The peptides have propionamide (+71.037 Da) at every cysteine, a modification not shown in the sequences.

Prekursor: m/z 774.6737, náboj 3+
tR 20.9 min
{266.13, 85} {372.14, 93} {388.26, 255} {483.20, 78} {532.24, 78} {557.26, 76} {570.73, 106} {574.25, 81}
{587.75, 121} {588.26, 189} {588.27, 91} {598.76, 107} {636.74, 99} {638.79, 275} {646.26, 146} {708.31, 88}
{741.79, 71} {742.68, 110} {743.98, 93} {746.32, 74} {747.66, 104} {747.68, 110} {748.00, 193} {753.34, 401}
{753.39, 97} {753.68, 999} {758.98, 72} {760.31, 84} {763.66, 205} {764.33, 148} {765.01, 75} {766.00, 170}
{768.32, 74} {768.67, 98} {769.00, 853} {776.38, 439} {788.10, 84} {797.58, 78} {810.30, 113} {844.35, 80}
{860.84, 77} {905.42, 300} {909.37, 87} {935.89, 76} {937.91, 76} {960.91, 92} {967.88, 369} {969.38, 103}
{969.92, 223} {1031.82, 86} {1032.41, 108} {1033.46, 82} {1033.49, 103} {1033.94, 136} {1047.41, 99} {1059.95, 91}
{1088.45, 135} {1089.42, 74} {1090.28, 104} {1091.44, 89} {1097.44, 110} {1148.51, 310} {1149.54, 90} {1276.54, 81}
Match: unassigned
Neutral mass: 2320.999 Da

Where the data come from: This one is from Homo sapiens. Experimental condition: material: cerebral cortex; clinical group: chronic traumatic encephalopathy; extract: sarkosyl-insoluble fraction. The proteins had been digested by trypsin. The instrument used was timsTOF Pro.